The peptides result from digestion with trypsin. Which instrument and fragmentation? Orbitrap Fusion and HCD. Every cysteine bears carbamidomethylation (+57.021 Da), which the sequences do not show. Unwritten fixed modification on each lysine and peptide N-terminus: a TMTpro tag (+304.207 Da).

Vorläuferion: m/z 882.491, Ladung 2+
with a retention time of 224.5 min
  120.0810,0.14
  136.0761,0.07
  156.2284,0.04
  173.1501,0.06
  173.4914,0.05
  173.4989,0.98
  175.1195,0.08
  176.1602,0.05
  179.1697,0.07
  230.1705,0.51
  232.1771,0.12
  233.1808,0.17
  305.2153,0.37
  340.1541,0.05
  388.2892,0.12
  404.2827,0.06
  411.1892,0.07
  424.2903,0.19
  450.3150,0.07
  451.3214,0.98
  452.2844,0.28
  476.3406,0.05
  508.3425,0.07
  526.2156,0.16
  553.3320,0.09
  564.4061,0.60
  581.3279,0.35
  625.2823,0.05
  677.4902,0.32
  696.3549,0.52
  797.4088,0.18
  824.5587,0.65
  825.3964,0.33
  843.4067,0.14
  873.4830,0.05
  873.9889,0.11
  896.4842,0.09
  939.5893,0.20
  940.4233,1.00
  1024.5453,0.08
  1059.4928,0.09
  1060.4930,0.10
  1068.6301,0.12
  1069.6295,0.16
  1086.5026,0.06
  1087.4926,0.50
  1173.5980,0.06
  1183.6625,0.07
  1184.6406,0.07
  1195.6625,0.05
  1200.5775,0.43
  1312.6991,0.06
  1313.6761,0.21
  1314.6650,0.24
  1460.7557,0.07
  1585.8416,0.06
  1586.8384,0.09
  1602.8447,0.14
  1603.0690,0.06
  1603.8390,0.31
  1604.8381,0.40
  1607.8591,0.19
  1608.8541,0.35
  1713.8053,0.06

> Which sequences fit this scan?
1. FEDEN[+0.9840]FILK (confidence 0.99)

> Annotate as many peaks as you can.
451.3214 y1, 564.4061 y2, 677.4902 y3, 824.5587 y4, 939.5893 y5, 1068.6301 y6, 1183.6625 y7, 1312.6991 y8, 452.2844 b1, 581.3279 b2, 696.3549 b3, 825.3964 b4, 940.4233 b5, 1087.4926 b6, 1200.5775 b7, 424.2903 a1, 553.3320 a2, 1059.4928 a6, 873.4830 p-H2O²⁺, 120.0810 F immonium, 305.2153 whole tag, 1060.4930 a6 isotope, 1069.6295 y6 isotope